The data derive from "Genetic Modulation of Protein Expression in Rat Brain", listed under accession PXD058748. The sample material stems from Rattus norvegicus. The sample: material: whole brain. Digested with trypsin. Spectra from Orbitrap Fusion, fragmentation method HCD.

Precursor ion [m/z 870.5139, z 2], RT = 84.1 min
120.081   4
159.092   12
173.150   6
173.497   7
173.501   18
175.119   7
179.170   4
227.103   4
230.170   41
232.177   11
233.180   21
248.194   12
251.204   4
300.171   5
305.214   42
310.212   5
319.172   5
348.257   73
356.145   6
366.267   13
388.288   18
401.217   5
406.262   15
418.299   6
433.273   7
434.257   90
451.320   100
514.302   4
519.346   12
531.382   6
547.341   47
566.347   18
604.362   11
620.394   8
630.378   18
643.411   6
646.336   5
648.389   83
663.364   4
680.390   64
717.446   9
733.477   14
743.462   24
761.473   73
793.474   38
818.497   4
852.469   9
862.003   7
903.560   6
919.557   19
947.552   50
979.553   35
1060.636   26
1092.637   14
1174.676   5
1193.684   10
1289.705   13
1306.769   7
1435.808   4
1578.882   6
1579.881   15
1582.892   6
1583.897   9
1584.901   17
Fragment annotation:
immonium W	159.092
internal-LW	300.171
cleaved tag	305.214
internal-TLW	401.217
a1	406.262
b1	434.257
y1	451.320
internal-LTLW	514.302
a2	519.346
b2	547.341
y2	566.347
a3	620.394
b3-H2O	630.378
b3	648.389
y3-NH3	663.364
y3	680.390
a4	733.477
b4-H2O	743.462
b4	761.473
y4	793.474
precursor-NH3 2+	862.003
a5	919.557
b5	947.552
y5	979.553
b6	1060.636
y6	1092.637
b7	1174.676
y7	1193.684
b8	1289.705
y8	1306.769
Best candidate: [TMTpro]-ELTLWINDK[TMTpro]
Confidence: 99%
PTMs: a TMTpro tag on the N-terminus and a TMTpro tag on K9
Molecular formula: C68[13C]14H132N14[15N]4O22
Monoisotopic mass: 1739.0115 Da
Share of listed intensity explained: 69%
Bond coverage: 8 of 8
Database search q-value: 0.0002